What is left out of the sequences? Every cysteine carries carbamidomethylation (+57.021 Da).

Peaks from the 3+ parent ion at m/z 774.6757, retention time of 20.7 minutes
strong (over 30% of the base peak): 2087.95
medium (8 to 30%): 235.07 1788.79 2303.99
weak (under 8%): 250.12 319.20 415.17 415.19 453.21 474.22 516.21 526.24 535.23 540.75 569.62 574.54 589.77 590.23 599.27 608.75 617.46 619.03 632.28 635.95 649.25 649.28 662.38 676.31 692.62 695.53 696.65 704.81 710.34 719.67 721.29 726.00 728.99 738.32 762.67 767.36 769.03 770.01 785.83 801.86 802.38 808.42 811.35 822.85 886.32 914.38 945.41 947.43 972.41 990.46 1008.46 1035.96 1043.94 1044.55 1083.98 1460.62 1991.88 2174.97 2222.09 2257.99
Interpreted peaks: y3 = 319.20; y10 = 1008.46; y16++ = 801.86; y18 = 1788.79; y19++ = 945.41; y21 = 2087.95; y21+++ = 696.65; y22 = 2174.97; b2 = 235.07; b6 = 649.25; y21-NH3++ = 1035.96; b4-H2O = 415.17; b5-H2O = 516.21; int. PTTD = 415.19; int. SHEV = 453.21
Putative peptide: M[+15.9949]SPTTDAAASHEVDASESEAATK - fairly confident
Calculated monoisotopic mass: 2320.9965 Da
Precursor error: +3.8 ppm
Matched intensity: 56%
Cleavages seen: 8 of 22
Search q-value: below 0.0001
Protein: TetR-family transcriptional regulator (CCNA_02161, A0A0H3C9Q1)
Residues: 1-23
Species: Caulobacter vibrioides
Precursor neutral mass: 2321.005 Da
Residues the ladder does not order: P3-T4, A8-V13, D14-A20, A21-K23

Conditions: Sample organism: Caulobacter vibrioides NA1000. Recorded for this sample: strain: NA1000; material: whole cells. Digested with trypsin. MS/MS acquired on timsTOF Pro.